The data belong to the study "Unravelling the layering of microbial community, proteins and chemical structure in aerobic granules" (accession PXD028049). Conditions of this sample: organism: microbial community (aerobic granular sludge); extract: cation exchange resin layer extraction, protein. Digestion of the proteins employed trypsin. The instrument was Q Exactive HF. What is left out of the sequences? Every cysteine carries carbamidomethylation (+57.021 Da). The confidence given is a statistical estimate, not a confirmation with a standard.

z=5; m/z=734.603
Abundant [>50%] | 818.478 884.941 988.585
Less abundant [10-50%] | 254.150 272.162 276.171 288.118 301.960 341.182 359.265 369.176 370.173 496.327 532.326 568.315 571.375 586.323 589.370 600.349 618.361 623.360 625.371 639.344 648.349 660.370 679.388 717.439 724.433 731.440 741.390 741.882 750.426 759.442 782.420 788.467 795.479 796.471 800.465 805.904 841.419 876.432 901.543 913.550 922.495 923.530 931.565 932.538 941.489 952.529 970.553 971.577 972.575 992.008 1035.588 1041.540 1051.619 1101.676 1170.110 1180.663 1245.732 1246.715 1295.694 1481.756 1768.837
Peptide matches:
- SLFKLQTLGLTQGTVVTISAEGEDEQKAVEHLVK (low)
- SLFKLQTLGLTQGTVVTLSAEGEDEQKAVEHLVK (low)
Mass alone cannot separate the I and L versions.
Explained peaks under the best match: 359.27 y(3), 496.33 y(4), 625.37 y(5), 724.43 y(6), 795.48 y(7), 1051.62 y(9), 1180.66 y(10), 1295.69 y(11), 648.35 y(11)^2+, 1481.76 y(13), 741.39 y(13)^2+, 805.90 y(14)^2+, 841.42 y(15)^2+, 1768.84 y(16), 884.94 y(16)^2+, 941.49 y(17)^2+, 992.01 y(18)^2+, 1041.54 y(19)^2+, 1170.11 y(22)^2+, 589.37 b(5), 717.44 b(6), 818.48 b(7), 931.57 b(8), 988.59 b(9), 1101.68 b(10), 639.34 y(11)-H2O^2+, 876.43 y(16)-NH3^2+, 800.47 b(7)-H2O, 913.55 b(8)-H2O, 970.55 b(9)-H2O, 254.15 int(TLG-H2O), 272.16 int(TLG), 276.17 int(FK), 288.12 int(SAE)